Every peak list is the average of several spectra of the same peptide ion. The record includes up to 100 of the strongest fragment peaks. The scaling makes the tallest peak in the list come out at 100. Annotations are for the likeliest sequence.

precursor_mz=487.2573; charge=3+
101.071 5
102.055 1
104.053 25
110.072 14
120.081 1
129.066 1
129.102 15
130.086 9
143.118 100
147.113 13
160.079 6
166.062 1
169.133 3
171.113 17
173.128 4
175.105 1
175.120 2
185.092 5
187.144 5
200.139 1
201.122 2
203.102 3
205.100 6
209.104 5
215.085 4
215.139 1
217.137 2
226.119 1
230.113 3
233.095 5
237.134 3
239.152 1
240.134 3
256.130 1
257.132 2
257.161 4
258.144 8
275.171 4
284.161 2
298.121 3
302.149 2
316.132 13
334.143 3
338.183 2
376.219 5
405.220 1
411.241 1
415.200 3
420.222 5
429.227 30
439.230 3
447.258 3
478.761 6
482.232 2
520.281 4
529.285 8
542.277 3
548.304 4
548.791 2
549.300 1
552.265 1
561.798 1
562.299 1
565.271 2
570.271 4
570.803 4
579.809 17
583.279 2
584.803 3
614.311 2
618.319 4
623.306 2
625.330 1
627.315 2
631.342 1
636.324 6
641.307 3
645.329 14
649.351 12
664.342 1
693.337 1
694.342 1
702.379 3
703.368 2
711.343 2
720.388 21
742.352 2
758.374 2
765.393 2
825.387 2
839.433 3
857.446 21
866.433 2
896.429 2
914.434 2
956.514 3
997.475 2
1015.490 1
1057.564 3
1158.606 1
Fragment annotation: a2 (143.118); y8^2 (429.227); M immonium (104.053); y8 (857.446); y7 (720.388); y11^2 (579.809); b2 (171.113); y1-H2O (129.102); H immonium (110.072); y12^2 (645.329); internal MTT-H2O (316.132); y1 (147.113); y6 (649.351); y1-NH3 (130.086); y10^2 (529.285); y2-NH3 (258.144); y12-H2O^2 (636.324); y9^2 (478.761); internal MT-CO (205.100); y3 (376.219); y8-H2O^2 (420.222); Q immonium (101.071); internal TT-H2O (185.092); internal MT (233.095); internal HA (209.104); y2-H2O (257.161); y5 (548.304); y11-H2O^2 (570.803); y2 (275.171); y10-H2O^2 (520.281); internal MT-H2O (215.085); internal TV-CO (173.128); internal VH (237.134); y4 (447.258); y7-H2O (702.379); y8-H2O (839.433); y9 (956.514); internal TT (203.102); internal TTVH (439.230); y10 (1057.564); internal TQ (230.113); internal MTT (334.143); internal TVH (338.183); internal TV (201.122); y7-NH3 (703.368); y5 13C (549.300); internal TT-CO (175.105); y11 (1158.606); y6-H2O (631.342)
Interpretation: GLMTTVHATTATQK (near certain)
Mods: none
Elemental formula: C61H106N18O21S
Monoisotopic mass: 1458.7501 Da
Bond coverage: 12 of 13
From protein: Glyceraldehyde-3-phosphate dehydrogenase A (gapA, P0A9B2)
Species: Escherichia coli
Residues whose order the peaks leave open: G1-L2

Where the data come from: Species sampled: Escherichia coli. Precursor fragmentation: HCD.